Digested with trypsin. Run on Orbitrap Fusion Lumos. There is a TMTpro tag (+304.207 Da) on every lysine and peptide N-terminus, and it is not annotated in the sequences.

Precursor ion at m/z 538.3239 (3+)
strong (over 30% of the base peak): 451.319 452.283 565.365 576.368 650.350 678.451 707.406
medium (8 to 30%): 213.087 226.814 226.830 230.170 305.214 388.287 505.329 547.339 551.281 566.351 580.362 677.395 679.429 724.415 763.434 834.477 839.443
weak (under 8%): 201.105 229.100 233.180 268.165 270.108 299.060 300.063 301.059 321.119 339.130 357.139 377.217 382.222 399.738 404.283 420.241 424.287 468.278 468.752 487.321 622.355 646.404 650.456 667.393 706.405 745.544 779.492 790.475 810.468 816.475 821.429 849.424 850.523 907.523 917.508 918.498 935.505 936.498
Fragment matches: 451.319: y1, 565.365: y2, 678.451: y3, 779.492: y4, 850.523: y5, 420.241: b1, 551.281: b2, 650.350: b3, 763.434: b4, 834.477: b5, 935.505: b6, 816.475: b5-H2O, 917.508: b6-H2O, 622.355: a3, 907.523: a6, 305.214: intact tag
Proposed peptide: DMVLATLNK
Conf.: 99%
Error: -1.0 ppm
Matched intensity: 45%
Cleavages seen: 8 of 8
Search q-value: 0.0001
Measured neutral mass: 1611.950 Da
Looks chimeric with: FLLPDGSEK [z=3] - 580.362: y2, 667.393: y3, 724.415: y4, 839.443: y5, 936.498: y6